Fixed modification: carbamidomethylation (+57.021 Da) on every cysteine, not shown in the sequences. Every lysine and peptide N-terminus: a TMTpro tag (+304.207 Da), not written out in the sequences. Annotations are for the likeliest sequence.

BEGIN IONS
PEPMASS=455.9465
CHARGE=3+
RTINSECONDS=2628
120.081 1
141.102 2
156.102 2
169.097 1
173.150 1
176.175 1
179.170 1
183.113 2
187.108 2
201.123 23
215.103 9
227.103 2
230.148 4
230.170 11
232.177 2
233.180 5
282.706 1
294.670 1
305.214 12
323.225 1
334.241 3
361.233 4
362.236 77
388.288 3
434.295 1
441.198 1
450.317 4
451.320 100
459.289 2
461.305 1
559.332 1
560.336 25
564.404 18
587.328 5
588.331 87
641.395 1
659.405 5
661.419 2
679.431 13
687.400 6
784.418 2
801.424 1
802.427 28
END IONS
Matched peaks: y1 +K = 451.320, y2 +I = 564.404, y2(2+) = 282.706, y3 +D = 679.431, b1 +G = 362.236, b2 +P = 459.289, b3 +E = 588.331, b4 +V = 687.400, b5 +D = 802.427, y1-17 = 434.295, y3-18 = 661.419, b5-18 = 784.418, a1 = 334.241, a3 = 560.336, a4 = 659.405, int(VD-28) = 187.108, int(VD) = 215.103, int(PE) = 227.103, int(PEVD) = 441.198, intact tag = 305.214
Best match: GPEVDIK (prob. 0.50); GPEVDLK (prob. 0.50)
Observed mass: 1364.818 Da

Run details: The specimen is from Homo sapiens. Experimental condition: strain: PC3; fraction: 7. Proteolytic enzyme: trypsin. The spectra come from Q Exactive, and fragmentation was by HCD.